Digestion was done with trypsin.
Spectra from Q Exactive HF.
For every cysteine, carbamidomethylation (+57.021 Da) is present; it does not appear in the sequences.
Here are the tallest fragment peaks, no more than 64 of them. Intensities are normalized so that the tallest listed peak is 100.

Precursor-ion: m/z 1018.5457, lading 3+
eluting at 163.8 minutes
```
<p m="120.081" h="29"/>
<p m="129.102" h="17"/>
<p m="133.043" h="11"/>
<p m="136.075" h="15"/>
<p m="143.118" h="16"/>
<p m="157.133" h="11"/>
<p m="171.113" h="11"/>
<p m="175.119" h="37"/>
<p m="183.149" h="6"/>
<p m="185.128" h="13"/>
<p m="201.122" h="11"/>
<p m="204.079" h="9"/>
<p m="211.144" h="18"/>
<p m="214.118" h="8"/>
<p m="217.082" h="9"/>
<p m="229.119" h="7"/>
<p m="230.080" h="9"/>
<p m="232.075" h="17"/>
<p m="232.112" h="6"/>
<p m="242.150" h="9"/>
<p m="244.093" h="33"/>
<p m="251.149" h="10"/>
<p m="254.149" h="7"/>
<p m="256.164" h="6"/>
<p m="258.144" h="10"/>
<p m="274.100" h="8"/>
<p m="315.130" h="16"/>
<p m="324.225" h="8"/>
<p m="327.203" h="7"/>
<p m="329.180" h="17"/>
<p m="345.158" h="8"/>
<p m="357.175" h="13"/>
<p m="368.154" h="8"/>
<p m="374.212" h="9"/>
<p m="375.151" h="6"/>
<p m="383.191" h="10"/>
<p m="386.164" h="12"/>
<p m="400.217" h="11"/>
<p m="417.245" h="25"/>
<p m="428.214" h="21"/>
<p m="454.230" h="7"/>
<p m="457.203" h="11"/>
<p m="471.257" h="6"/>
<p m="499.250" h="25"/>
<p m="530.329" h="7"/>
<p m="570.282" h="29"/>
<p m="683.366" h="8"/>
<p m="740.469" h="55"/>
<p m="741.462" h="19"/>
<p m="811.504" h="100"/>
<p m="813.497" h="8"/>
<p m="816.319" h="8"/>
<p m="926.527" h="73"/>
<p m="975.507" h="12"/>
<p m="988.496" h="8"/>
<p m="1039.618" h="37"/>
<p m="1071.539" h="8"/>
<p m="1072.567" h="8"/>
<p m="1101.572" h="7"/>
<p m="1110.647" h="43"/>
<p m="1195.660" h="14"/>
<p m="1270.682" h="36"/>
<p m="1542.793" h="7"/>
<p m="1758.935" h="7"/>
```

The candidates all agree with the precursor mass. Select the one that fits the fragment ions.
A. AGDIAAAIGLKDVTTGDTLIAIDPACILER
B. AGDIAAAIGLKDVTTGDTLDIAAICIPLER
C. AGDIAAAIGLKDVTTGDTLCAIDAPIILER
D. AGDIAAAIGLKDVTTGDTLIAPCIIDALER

(C)

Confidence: high, 99%
Peak identities: 133.043 [imm. C(cam)]; 143.118 [int. IG-CO]; 157.133 [int. IA-CO]; 171.113 [int. IG]; 175.119 [y1+]; 183.149 [int. PI-CO]; 185.128 [int. IA]; 201.122 [int. VT]; 204.079 [int. CA-CO]; 211.144 [int. PI]; 214.118 [int. AAA]; 217.082 [int. DT]; 229.119 [int. DI]; 232.075 [int. CA]; 242.150 [int. AIG]; 244.093 [b3+]; 256.164 [int. IAA]; 324.225 [int. PII]; 327.203 [int. IAAA]; 329.180 [a4+]; 345.158 [int. LCA]; 357.175 [b4+]; 375.151 [int. TTGD]; 400.217 [y3-NH3+]; 417.245 [y3+]; 428.214 [b5+]; 471.257 [a6+]; 499.250 [b6+]; 530.329 [y4+]; 570.282 [b7+]; 683.366 [b8+]; 740.469 [y6+]; 811.504 [y7+]; 926.527 [y8+]; 1039.618 [y9+]; 1110.647 [y10+]; 1195.660 [b13+]; 1270.682 [y11+]